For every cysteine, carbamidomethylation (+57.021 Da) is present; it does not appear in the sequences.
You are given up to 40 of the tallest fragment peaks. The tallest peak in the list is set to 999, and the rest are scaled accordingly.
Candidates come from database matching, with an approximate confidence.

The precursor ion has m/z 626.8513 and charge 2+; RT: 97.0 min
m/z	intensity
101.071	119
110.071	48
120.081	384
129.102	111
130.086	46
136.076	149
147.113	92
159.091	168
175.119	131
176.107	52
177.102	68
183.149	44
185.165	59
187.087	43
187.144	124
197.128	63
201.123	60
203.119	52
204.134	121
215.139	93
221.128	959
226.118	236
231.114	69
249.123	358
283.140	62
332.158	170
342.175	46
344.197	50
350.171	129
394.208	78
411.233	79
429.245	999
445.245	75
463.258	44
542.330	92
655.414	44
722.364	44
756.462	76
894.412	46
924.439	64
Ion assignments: y1 at 147.113; y2 at 204.134; y4 at 429.245; y5 at 542.330; y6 at 655.414; y7 at 756.462; b2 at 249.123; b3 at 350.171; y1-H2O at 129.102; y1-NH3 at 130.086; y4-H2O at 411.233; b2-H2O at 231.114; b3-H2O at 332.158; a2 at 221.128; int. TL-CO at 187.144; int. TL-H2O at 197.128; int. TL at 215.139; int. PQ at 226.118; int. PQG at 283.140; int. TFTL at 463.258; imm. Q at 101.071; imm. F at 120.081
Possible sequences:
- TFTFTLIPQGK | 0.99
Calculated monoisotopic mass: 1251.6863 Da; Precursor mass error: +1.4 ppm; Explained intensity: 78%; Backbone bonds with an ion: 8 of 10; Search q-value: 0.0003; Order not shown by the fragments: T1-F2, P8-Q9

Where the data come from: Recorded for this sample: organism: human gut metagenome; material: feces. The protease used was trypsin. Mass spectrometer: Q Exactive HF.